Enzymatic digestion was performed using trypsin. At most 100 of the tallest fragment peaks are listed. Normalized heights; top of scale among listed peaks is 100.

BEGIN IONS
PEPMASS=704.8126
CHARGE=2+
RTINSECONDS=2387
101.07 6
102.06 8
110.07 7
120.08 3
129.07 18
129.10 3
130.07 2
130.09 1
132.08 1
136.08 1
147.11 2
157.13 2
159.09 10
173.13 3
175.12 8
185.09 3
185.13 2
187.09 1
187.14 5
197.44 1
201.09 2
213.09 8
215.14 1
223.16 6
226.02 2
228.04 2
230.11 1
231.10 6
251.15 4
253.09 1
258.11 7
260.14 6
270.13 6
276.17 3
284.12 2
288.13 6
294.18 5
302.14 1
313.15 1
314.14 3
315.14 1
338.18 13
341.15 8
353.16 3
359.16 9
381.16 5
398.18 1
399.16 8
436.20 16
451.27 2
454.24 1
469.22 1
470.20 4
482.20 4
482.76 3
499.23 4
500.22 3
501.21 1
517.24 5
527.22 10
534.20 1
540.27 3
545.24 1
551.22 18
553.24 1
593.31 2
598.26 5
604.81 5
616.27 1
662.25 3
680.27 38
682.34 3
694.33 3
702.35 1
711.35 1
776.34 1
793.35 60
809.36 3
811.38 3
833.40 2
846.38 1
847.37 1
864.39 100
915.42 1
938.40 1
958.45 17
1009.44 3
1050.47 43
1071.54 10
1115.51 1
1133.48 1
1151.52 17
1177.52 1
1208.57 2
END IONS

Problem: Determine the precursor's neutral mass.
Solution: 1407.611 Da, obtained as 2 × (m/z − 1.00728).

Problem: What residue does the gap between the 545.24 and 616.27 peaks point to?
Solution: The distance between the peaks is 71.03, which fits the residue mass of alanine (A), 71.04.

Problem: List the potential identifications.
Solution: GAETWALEDC[Carbamidomethyl]TR
Certainty: secure, 99%

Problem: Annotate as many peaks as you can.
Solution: 102.06 [imm. E]; 129.07 [b2]; 157.13 [internal AL-CO]; 159.09 [imm. W]; 175.12 [y1]; 185.13 [internal AL]; 201.09 [internal AE]; 213.09 [internal ET-H2O]; 230.11 [a3]; 231.10 [internal ET]; 258.11 [b3]; 260.14 [internal TW-CO]; 270.13 [internal TW-H2O]; 276.17 [y2]; 284.12 [internal AET-H2O]; 288.13 [internal TW]; 302.14 [internal AET]; 341.15 [b4-H2O]; 359.16 [b4]; 436.20 [y3]; 517.24 [a5]; 527.22 [b5-H2O]; 534.20 [y4-NH3]; 545.24 [b5]; 551.22 [y4]; 598.26 [b6-H2O]; 616.27 [b6]; 662.25 [y5-H2O]; 680.27 [y5]; 711.35 [b7-H2O]; 793.35 [y6]; 846.38 [y7-H2O]; 847.37 [y7-NH3]; 864.39 [y7]; 1050.47 [y8]; 1151.52 [y9]

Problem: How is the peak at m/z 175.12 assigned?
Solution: At m/z 175.12: y1, corresponding to the last residue (R), charge 1+.

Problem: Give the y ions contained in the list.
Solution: y1, y2, y3, y4, y5, y6, y7, y8 and y9.

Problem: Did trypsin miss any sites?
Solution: Missed cleavages: none.

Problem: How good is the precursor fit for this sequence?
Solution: Theoretical m/z 704.8117; mass error +1.3 ppm.